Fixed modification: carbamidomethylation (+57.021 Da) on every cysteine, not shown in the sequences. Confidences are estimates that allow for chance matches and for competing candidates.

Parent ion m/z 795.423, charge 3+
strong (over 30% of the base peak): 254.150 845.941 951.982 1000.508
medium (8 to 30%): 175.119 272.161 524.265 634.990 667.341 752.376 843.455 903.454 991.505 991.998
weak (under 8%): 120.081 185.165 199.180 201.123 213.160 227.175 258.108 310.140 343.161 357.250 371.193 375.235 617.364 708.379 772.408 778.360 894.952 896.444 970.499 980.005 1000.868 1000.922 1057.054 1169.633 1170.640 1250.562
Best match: ASLLPPDFQSSLERPELELSR (very strong, 99%)
Modifications: none
Matched intensity: 72%
Cleavages seen: 11 of 20
Protein: Apoptotic chromatin condensation inducer in the nucleus (ACIN1, Q9UKV3)
Position in protein: 180-200
Organism: Homo sapiens
Neutral mass: 2383.247 Da
Explained peaks: 120.081 is imm F | 175.119 is y1 | 199.180 is internal-LL-CO | 201.123 is internal-SL | 227.175 is internal-LL | 254.150 is b3-H2O | 272.161 is b3 | 310.140 is internal-PPD | 375.235 is y3 | 617.364 is y5 | 708.379 is y12^2+ | 772.408 is y13^2+ | 843.455 is y7 | 845.941 is y14^2+ | 903.454 is y15^2+ | 951.982 is y16^2+ | 991.505 is y17-H2O^2+ | 991.998 is y17-NH3^2+ | 1000.508 is y17^2+ | 1057.054 is y18^2+

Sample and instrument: Species: Homo sapiens. The sample: clinical group: histologically normal; time: adult; material: monocytes; extract: basic reversed-phase peptide fractionation; method: basic reversed-phase fractionation, LTQ Orbitrap Elite; fraction: 23. Peptide fragmentation: HCD.